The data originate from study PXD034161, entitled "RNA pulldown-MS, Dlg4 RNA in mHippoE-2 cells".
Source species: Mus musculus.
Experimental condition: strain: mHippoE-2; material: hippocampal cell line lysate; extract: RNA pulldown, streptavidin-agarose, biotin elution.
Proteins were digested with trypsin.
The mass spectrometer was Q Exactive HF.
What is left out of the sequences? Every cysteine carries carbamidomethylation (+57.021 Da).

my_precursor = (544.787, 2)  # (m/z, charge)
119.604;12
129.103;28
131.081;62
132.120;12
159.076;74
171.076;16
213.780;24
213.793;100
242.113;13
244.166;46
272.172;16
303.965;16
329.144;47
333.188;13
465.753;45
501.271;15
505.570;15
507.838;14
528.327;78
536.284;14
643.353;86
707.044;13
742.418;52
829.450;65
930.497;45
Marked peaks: y2 +PK = 244.166, y4 +QR = 528.327, y5 +D = 643.353, y6 +V = 742.418, y7 +S = 829.450, y8 +T = 930.497, y8 2+ = 465.753, y9 2+ +A = 501.271, b2 +SA = 159.076, y1-H2O = 129.103, b3-H2O = 242.113, b4-H2O = 329.144, a2 = 131.081
Top candidate: SATSVDQRPK
Probability correct: 0.99
Modifications: none
Elemental formula: C44H77N15O17
Intensity explained: 71%
Source protein: YTH domain-containing family protein 3 (Ythdf3, Q8BYK6)
Location: 2-11
Precursor neutral mass: 1087.559 Da